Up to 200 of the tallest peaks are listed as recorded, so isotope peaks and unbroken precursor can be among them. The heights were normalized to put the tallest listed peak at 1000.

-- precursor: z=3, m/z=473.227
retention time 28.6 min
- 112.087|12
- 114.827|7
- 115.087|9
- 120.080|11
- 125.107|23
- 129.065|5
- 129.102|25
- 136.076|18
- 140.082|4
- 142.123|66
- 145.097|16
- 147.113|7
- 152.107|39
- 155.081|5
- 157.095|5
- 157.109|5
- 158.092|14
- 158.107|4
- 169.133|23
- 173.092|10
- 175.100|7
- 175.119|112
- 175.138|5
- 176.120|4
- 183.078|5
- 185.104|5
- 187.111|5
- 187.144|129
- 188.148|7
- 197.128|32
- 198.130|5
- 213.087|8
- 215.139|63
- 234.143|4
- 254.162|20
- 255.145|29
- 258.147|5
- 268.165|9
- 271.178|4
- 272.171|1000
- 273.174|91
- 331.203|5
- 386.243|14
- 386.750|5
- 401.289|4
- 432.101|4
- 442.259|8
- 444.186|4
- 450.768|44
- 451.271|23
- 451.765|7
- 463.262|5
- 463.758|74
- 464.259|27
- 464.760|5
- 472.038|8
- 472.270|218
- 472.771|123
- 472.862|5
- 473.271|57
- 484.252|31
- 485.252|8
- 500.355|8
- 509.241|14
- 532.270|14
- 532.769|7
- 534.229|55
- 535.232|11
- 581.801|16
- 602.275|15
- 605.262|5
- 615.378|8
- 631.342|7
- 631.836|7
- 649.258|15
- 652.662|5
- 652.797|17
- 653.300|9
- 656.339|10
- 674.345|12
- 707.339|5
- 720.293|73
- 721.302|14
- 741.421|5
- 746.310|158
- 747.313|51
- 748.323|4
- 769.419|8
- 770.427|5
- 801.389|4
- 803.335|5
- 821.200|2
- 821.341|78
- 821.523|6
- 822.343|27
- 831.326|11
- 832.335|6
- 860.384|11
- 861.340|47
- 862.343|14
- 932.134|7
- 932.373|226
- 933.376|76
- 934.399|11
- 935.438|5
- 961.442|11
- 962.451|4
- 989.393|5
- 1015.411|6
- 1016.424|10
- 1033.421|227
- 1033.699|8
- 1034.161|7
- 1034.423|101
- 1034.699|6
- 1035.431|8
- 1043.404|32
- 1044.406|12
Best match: LTADFRDDPDPR
ID confidence: 0.99
Bond coverage: 6 of 11
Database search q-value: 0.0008
Protein match: Aspartate aminotransferase, cytoplasmic (Got1, P05201)
Observed mass: 1416.659 Da
Order not shown by the fragments: A3-D4, F5-D8, P9-D10
Annotated peaks: 272.171: y2, 187.144: a2, 175.119: y1, 273.174: y2 13C, 215.139: b2, 534.229: DFRD internal, 197.128: b2-H2O, 484.252: y4, 255.145: y2-NH3, 254.162: y2-H2O, 652.797: y11(2+), 145.097: TA-CO internal, 602.275: y10(2+), 509.241: y8(2+), 158.092: y1-NH3, 112.087: immonium R-NH3, 535.232: DFRD internal 13C, 120.080: immonium F, 173.092: TA internal, 268.165: b3-H2O, 653.300: y11(2+) 13C, 485.252: y4 13C, 213.087: DP internal, 188.148: a2 13C, 157.109: y1-H2O, 155.081: TA-H2O internal, 198.130: b2-H2O 13C, 801.389: b7-H2O

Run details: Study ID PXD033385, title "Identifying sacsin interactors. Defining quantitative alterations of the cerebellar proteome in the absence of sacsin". Species listed for the study: Homo sapiens and Mus musculus. Conditions of this sample: strain: C57BL/6; material: cerebellum; genotype: wild type; extract: whole tissue lysate (8 M urea); method: Orbitrap Exploris 480. The digestion used trypsin. The fragmentation method was HCD.